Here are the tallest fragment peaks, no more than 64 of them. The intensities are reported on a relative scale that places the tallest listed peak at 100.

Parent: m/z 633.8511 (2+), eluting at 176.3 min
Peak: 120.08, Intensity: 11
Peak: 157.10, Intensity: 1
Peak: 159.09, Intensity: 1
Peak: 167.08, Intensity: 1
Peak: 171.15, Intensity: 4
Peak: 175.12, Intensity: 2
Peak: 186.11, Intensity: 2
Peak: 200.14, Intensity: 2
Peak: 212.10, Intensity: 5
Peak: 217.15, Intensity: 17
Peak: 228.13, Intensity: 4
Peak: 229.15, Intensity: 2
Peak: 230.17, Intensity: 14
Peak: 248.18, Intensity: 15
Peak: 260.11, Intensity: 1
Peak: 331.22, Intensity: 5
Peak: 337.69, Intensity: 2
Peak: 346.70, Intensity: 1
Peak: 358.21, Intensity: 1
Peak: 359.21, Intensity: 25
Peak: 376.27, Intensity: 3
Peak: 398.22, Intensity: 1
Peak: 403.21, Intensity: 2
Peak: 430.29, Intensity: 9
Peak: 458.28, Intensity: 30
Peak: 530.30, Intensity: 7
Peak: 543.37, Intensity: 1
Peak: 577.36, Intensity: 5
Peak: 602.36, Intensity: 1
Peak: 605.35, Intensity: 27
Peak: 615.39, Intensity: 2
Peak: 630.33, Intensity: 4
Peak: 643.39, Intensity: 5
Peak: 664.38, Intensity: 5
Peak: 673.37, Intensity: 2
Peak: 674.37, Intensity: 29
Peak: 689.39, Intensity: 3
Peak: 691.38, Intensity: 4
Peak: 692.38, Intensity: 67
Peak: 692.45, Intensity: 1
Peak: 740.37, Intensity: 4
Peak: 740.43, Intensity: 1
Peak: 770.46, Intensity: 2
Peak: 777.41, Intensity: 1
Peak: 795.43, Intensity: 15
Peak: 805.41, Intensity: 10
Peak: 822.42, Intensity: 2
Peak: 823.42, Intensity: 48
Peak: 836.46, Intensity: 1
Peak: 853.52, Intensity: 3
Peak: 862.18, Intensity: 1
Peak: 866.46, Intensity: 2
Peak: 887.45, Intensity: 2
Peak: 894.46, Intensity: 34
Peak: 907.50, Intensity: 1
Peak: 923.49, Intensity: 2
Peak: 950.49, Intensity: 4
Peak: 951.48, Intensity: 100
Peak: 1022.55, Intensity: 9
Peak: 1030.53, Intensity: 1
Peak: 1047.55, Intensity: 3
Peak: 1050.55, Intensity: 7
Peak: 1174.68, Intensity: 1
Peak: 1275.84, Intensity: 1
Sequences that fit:
- (tmt)-EVFSMAGVVV, very high
Mods: a TMT 6/10/11-plex tag on the N-terminus; Theoretical neutral mass: 1265.6893 Da; Error: -1.3 ppm; Share of listed intensity explained: 82%; Bond coverage: 8 of 9; From protein: Heterogeneous nuclear ribonucleoprotein M (HNRNPM, P52272); Residues: 222-231; Organism: Homo sapiens; Observed mass: 1265.688 Da; Specificity: one end was not made by the enzyme; Order taken from the database: none
Ions assigned:
120.08: imm(F)
157.10: internal-GV
217.15: y2
228.13: internal-AGV
230.17: whole tag
260.11: internal-MAG
331.22: a1
359.21: b1
430.29: a2
458.28: b2
577.36: a3
605.35: b3
664.38: a4
674.37: b4-H2O
692.38: b4
795.43: a5
805.41: b5-H2O
823.42: b5
866.46: a6
894.46: b6
923.49: a7
951.48: b7
1022.55: a8
1050.55: b8

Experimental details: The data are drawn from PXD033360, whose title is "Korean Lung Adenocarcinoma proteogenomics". Sample from Homo sapiens. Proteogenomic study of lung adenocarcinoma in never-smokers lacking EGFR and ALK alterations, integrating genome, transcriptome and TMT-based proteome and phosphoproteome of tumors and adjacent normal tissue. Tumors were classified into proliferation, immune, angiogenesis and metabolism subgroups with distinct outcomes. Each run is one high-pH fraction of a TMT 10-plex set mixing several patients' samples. Experimental condition: material: lung tissue; clinical group: never-smoker lung adenocarcinoma without EGFR or ALK alteration; extract: tryptic peptides, high-pH reversed-phase fraction, global proteome; fraction: 4. Digestion of the proteins employed trypsin. Fragmentation was carried out by HCD, with Q Exactive as the instrument.